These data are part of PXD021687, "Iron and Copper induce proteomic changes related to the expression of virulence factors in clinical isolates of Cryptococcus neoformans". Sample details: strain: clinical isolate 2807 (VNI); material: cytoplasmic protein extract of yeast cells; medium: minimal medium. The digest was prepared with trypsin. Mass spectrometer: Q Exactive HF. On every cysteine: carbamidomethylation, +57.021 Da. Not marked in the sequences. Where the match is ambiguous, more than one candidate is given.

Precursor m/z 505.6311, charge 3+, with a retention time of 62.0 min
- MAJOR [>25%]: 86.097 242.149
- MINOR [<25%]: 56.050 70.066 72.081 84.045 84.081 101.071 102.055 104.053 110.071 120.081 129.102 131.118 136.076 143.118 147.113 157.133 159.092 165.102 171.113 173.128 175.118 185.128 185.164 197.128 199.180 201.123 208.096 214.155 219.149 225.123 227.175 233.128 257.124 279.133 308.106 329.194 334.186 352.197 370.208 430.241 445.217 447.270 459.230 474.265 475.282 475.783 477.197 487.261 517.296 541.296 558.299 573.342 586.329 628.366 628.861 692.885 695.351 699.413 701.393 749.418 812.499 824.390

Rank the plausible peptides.
LQQPVHILVGTPGR
Conf.: 99%
Close rivals: nothing close

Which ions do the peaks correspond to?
[(70.07, "Imm-P"), (72.08, "Imm-V"), (84.05, "Imm-Q-17"), (86.10, "Imm-L/I"), (101.07, "Imm-Q"), (110.07, "Imm-H"), (165.10, "y3(2+)"), (175.12, "y1"), (197.13, "internal PV"), (199.18, "internal IL-28"), (214.16, "a2"), (225.12, "b2-17"), (227.18, "internal IL"), (242.15, "b2"), (257.12, "internal QQ"), (329.19, "y3"), (334.19, "internal PVH"), (352.20, "b6(2+)"), (370.21, "b3"), (430.24, "y4"), (447.27, "internal PVHI"), (475.28, "y9(2+)"), (475.78, "y9(2+) M+1"), (487.26, "y5"), (573.34, "y11(2+)"), (586.33, "y6"), (628.37, "y12-18(2+)"), (628.86, "y12-17(2+)"), (692.89, "y13-17(2+)"), (699.41, "y7"), (812.50, "y8")]

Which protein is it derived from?
ATP-dependent RNA helicase VAD1 (VAD1, Q58Z64), residues 152 to 165.